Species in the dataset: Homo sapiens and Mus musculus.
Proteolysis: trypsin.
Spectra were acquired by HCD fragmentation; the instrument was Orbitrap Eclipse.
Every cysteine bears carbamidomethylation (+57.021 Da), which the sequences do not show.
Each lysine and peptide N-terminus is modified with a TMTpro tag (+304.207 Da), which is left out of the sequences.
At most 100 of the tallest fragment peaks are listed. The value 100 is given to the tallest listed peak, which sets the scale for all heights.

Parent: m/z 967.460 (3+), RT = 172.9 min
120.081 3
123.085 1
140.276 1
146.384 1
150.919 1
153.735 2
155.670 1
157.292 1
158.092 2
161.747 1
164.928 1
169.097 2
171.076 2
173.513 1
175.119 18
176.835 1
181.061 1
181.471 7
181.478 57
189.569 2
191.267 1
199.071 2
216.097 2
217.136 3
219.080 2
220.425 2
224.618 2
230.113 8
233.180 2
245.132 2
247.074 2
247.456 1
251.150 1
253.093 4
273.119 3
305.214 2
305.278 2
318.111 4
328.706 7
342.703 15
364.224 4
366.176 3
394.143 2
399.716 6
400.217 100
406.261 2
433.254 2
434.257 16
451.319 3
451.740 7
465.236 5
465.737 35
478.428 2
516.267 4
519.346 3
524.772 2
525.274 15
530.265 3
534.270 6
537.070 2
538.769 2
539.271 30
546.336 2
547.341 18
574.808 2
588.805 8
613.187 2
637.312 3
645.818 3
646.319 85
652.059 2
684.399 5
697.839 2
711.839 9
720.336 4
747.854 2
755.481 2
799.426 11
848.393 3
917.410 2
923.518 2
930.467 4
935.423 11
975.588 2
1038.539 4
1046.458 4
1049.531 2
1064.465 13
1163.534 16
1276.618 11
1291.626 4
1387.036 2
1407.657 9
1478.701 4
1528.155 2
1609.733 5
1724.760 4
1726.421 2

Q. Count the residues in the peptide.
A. The peptide has 22 residues.

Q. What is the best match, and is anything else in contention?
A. ELHDMFVDMAMLVESQGEMIDR - confident, 99%

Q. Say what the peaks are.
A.
400.217: b4^2+
646.319: b8^2+
465.737: b5^2+
539.271: b6^2+
175.119: y1
547.341: b2
1163.534: y10
434.257: b1
342.703: b3^2+
1064.465: y9
1276.618: y11
935.423: y8
799.426: b4
711.839: b9^2+
1407.657: y12
588.805: b7^2+
534.270: y4
684.399: b3
1609.733: y14
1291.626: b8
1478.701: y13
720.336: y6
318.111: internal DMA
1046.458: y9-18
930.467: b5
253.093: internal HD
1724.760: y15
848.393: y7
120.081: imm F
519.346: a2
366.176: internal LHD
637.312: b8-18^2+
530.265: b6-18^2+
273.119: y2-17
217.136: internal ML-28
394.143: internal DMF
216.097: internal SQ
245.132: internal ML
158.092: y1-17
406.261: a1
247.074: internal DM
305.214: whole tag
917.410: y8-18
219.080: internal DM-28
251.150: internal LH

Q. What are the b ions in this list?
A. b1, b2, b3, b4, b5, b6, b7, b8 and b9.